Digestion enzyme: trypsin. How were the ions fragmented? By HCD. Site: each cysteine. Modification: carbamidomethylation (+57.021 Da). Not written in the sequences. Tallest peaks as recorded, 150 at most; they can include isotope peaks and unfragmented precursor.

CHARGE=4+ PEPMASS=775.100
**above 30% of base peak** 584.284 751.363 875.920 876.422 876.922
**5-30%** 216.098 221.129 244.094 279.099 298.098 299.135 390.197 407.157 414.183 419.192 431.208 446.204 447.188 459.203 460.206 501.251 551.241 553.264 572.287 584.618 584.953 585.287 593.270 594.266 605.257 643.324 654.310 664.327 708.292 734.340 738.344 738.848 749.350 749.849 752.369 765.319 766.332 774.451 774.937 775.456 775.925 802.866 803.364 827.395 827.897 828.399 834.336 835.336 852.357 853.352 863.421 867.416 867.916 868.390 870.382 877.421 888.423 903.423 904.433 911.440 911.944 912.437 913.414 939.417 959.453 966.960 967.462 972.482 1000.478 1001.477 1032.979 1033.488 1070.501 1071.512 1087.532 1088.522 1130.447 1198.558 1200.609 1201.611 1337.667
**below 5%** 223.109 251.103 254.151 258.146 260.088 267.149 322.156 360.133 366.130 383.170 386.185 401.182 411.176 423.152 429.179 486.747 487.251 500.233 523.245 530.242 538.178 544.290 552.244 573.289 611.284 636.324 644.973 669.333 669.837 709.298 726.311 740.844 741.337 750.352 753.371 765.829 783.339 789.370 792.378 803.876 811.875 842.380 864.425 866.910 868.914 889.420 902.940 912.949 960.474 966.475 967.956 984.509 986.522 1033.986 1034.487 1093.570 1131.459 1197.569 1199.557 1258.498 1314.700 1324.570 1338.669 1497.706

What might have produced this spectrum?
QSTFFDGSYDQAPGVCHIQAHPTYNEK (99%)

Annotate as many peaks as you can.
216.098 is b(2)+ | 223.109 is internal SY-CO | 244.094 is internal DQ | 251.103 is internal SY | 254.151 is internal PGV | 258.146 is y(2)-H2O+ | 260.088 is internal DGS | 279.099 is internal YD | 298.098 is internal CH | 299.135 is b(3)-H2O+ | 366.130 is internal SYD | 390.197 is y(3)+ | 407.157 is internal YDQ | 414.183 is internal PGVC | 423.152 is internal DGSY | 446.204 is b(4)-H2O+ | 447.188 is b(4)-NH3+ | 551.241 is internal PGVCH | 552.244 is internal PGVCH isotope | 553.264 is y(4)+ | 584.284 is y(15)+++ | 584.618 is y(15)+++ isotope | 584.953 is y(15)+++ 2nd isotope | 585.287 is y(15)+++ 3rd isotope | 593.270 is b(5)-H2O+ | 605.257 is internal PTYNE | 611.284 is b(5)+ | 654.310 is y(5)+ | 664.327 is internal PGVCHI | 669.333 is y(11)++ | 669.837 is y(11)++ isotope | 708.292 is b(6)-H2O+ | 709.298 is b(6)-H2O+ isotope | 726.311 is b(6)+ | 734.340 is y(6)-NH3+ | 740.844 is y(12)-NH3++ | 749.350 is y(12)++ | 749.849 is y(12)++ isotope | 750.352 is y(12)++ 2nd isotope | 751.363 is y(6)+ | 752.369 is y(6)+ isotope | 753.371 is y(6)+ 2nd isotope | 765.319 is b(7)-H2O+ | 783.339 is b(7)+ | 827.395 is y(14)++ | 827.897 is y(14)++ isotope | 828.399 is y(14)++ 2nd isotope | 852.357 is b(8)-H2O+ | 853.352 is b(8)-H2O+ isotope | 866.910 is y(15)-H2O++ | 867.416 is y(15)-NH3++ | 867.916 is y(15)-NH3++ isotope | 875.920 is y(15)++ | 876.422 is y(15)++ isotope | 876.922 is y(15)++ 2nd isotope | 877.421 is y(15)++ 3rd isotope | 888.423 is y(7)+ | 889.420 is y(7)+ isotope | 911.440 is y(16)++ | 911.944 is y(16)++ isotope | 912.437 is y(16)++ 2nd isotope | 959.453 is y(8)+ | 966.960 is y(17)-NH3++ | 967.462 is y(17)-NH3++ isotope | 967.956 is y(17)-NH3++ 2nd isotope | 1032.979 is y(18)++ | 1033.488 is y(18)++ isotope | 1033.986 is y(18)++ 2nd isotope | 1034.487 is y(18)++ 3rd isotope | 1070.501 is y(9)-NH3+ | 1071.512 is y(9)-NH3+ isotope | 1130.447 is b(10)-H2O+ | 1131.459 is b(10)-H2O+ isotope | 1200.609 is y(10)+ | 1201.611 is y(10)+ isotope | 1258.498 is b(11)-H2O+ | 1337.667 is y(11)+ | 1338.669 is y(11)+ isotope | 1497.706 is y(12)+

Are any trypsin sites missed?
Missed cleavages: none.

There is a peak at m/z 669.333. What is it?
m/z 669.333 represents y(11)++, namely the last 11 residues (HIQAHPTYNEK), charge 2+.

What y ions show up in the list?
y3, y4, y5, y6, y7, y8, y10, y11, y12, y14, y15, y16 and y18.